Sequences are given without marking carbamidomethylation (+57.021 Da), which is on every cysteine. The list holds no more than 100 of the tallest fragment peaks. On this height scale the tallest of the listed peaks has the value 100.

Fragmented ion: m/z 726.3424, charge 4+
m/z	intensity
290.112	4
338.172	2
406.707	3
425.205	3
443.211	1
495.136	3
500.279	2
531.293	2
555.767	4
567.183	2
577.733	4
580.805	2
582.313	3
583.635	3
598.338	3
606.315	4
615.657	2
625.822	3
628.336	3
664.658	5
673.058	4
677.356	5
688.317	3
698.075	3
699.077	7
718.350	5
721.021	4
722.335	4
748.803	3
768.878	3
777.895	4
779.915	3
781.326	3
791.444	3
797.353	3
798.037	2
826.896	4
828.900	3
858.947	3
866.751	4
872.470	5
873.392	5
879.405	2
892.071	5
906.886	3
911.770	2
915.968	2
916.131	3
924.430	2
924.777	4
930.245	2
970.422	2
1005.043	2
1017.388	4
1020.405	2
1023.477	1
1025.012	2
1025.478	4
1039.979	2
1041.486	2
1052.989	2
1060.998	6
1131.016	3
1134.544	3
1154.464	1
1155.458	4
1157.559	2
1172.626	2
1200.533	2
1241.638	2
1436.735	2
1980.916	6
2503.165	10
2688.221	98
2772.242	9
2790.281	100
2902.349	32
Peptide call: ITGEIMHALKMTWHVHCFTCAACK (prob. 0.90)
Modifications: only the fixed ones
Calculated mass: 2901.3369 Da
Precursor mass error: +1.2 ppm
Intensity explained: 36%
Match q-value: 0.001
From protein: PDZ and LIM domain protein 7 (PDLIM7, Q9NR12)
Species: Homo sapiens
Explained peaks:
290.112 y2-17
577.733 y9(2+)
583.635 b15(3+)
698.075 y23(4+)
1017.388 y8
1023.477 b17(2+)
1025.478 y16(2+)
1060.998 y17(2+)
1154.464 y9
2688.221 y22
2772.242 y23-17
2902.349 prec

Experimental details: The sample was obtained from Homo sapiens. Proteins were subjected to digestion with trypsin. Which instrument? timsTOF Pro. Fragment m/z values are singly charged equivalents where a charge could be assigned, and as recorded otherwise.